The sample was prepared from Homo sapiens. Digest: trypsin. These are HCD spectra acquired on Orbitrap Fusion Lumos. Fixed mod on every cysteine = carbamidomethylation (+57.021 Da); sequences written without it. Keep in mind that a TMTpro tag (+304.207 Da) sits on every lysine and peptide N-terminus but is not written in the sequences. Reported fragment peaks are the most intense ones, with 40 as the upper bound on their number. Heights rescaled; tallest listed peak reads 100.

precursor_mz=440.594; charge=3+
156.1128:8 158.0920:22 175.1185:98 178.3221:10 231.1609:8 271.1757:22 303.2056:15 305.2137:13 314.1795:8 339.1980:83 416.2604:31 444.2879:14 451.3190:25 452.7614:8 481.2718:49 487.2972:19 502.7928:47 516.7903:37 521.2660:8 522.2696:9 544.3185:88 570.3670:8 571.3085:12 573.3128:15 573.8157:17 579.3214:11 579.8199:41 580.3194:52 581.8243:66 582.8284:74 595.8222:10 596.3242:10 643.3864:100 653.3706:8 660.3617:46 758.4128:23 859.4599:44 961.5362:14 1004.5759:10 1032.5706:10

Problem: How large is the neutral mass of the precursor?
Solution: 1318.760 Da; that is (m/z − 1.00728) times 3.

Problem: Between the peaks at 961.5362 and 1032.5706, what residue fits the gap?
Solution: The gap comes to 71.0344. The residue that fits is alanine (A), residue mass 71.0371.

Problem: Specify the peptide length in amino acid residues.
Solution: Its length is 10 residues.

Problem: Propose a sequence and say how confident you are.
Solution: RTDVGAGALR
ID confidence: 99%

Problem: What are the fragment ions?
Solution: y_1-NH3 158.09; y_1 175.12; b_1++ 231.16; y_2-NH3 271.18; intact tag 305.21; b_3++ 339.20; y_4 416.26; b_6++ 452.76; b_7++ 481.27; y_5 487.30; b_8++ 516.79; y_6 544.32; y_7 643.39; b_3-NH3 660.36; y_8 758.41; y_9 859.46; b_7 961.54; a_8 1004.58; b_8 1032.57

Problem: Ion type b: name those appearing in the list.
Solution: b1, b3, b6, b7 and b8.

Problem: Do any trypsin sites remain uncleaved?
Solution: The count is 1, after R1.

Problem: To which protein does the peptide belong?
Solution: TP53-binding protein 1 (TP53BP1, Q12888), residues 1449 to 1458.